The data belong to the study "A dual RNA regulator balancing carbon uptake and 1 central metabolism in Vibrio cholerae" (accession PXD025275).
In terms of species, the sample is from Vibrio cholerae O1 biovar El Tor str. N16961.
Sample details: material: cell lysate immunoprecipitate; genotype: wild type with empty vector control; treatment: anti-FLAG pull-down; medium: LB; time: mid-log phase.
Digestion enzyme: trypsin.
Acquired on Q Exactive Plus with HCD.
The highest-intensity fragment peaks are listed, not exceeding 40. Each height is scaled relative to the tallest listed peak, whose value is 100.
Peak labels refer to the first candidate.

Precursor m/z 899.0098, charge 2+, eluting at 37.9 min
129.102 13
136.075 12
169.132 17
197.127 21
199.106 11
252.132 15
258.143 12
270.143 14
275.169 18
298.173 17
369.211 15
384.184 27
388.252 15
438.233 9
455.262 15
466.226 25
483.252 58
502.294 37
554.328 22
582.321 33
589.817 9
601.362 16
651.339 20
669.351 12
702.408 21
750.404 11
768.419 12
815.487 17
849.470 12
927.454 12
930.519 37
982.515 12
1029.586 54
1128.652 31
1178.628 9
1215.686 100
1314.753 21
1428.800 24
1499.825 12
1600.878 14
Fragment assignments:
275.169	y2
388.252	y3
502.294	y4
601.362	y5
702.408	y6
815.487	y7
930.519	y8
1029.586	y9
1128.652	y10
1215.686	y11
1314.753	y12
1428.800	y13
1499.825	y14
1600.878	y15
849.470	y16^2
197.127	b2
298.173	b3
369.211	b4
483.252	b5
582.321	b6
669.351	b7
768.419	b8
982.515	b10
129.102	y1-18
258.143	y2-17
466.226	b5-17
651.339	b7-18
750.404	b8-18
1178.628	b12-18
169.132	a2
554.328	a6
199.106	int(PT)
252.132	int(PTA-18)
270.143	int(PTA)
384.184	int(PTAN)
Candidates: {"VPTANVSVVDLTVNLQK": "99%"}
Mods: none
Monoisotopic mass: 1796.0044 Da
Precursor mass error: +0.4 ppm
Backbone bonds with an ion: 15 of 16
Taxon: Vibrio cholerae
Precursor neutral mass: 1796.005 Da
Order not shown by the fragments: Q16-K17